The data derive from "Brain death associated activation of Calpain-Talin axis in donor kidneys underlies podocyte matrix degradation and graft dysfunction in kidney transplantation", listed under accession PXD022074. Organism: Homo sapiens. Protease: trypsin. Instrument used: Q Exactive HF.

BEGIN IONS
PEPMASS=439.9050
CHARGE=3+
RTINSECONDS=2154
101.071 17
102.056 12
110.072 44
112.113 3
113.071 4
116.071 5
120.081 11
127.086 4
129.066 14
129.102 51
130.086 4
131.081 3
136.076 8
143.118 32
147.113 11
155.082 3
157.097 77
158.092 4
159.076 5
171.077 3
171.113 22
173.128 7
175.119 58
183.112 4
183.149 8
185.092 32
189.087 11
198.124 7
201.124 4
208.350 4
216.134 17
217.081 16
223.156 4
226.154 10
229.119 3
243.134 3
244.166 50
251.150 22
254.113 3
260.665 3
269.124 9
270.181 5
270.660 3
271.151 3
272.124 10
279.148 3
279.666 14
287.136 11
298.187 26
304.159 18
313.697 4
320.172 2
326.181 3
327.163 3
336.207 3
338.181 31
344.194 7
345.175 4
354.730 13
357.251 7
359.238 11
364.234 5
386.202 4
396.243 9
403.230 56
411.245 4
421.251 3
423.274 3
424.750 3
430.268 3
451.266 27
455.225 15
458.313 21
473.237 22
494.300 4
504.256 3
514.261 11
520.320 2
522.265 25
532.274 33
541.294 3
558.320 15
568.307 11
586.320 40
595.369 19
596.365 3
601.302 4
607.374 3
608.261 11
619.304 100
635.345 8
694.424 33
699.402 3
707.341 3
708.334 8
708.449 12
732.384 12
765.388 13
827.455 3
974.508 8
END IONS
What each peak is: 175.119 is y1, 304.159 is y2, 403.230 is y3, 532.274 is y4, 619.304 is y5, 732.384 is y6, 974.508 is y8, 129.066 is b2, 344.194 is b4, 473.237 is b5, 586.320 is b6, 699.402 is b7, 158.092 is y1-NH3, 287.136 is y2-NH3, 386.202 is y3-NH3, 514.261 is y4-H2O, 601.302 is y5-H2O, 827.455 is y7-H2O, 326.181 is b4-H2O, 327.163 is b4-NH3, 455.225 is b5-H2O, 568.307 is b6-H2O, 101.071 is a2, 558.320 is a6, 345.175 is int. SKE, 102.056 is immonium E
Assignment: GASKEILSEVER, 99%
PTMs: none; Molecular formula: C55H96N16O21; Precursor error: -0.3 ppm; Share of listed intensity explained: 36%; Bonds covered: 9 of 11; Species: Homo sapiens; Stretches of unproven order: G1-A2, S3-K4